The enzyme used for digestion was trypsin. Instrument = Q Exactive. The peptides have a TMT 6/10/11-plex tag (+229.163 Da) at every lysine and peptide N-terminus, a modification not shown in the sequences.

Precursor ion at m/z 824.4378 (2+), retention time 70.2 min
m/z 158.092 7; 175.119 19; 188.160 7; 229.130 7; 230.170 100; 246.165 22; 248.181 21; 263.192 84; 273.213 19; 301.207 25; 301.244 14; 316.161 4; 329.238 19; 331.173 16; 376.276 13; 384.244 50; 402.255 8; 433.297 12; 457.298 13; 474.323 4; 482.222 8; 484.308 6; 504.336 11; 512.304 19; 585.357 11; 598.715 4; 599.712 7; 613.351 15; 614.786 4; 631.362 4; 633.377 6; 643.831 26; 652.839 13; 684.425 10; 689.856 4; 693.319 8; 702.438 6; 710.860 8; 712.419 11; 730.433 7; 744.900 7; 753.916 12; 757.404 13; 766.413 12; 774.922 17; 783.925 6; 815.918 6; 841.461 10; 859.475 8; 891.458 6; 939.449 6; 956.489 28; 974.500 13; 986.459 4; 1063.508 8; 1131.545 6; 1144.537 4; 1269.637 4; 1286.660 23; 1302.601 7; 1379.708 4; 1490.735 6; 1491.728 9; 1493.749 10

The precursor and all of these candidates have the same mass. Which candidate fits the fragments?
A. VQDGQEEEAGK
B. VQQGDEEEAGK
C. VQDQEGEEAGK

Selected: B, VQQGDEEEAGK.

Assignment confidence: near certain
Interpreted peaks: y1 (376.28), y2 (433.30), y3 (504.34), y4 (633.38), y6 (891.46), y8 (1063.51), b1 (329.24), b2 (457.30), b3 (585.36), b5 (757.40), b8 (1144.54), y10-NH3 (1302.60), a1 (301.24), parent-NH3(2+) (815.92), cleaved tag (230.17)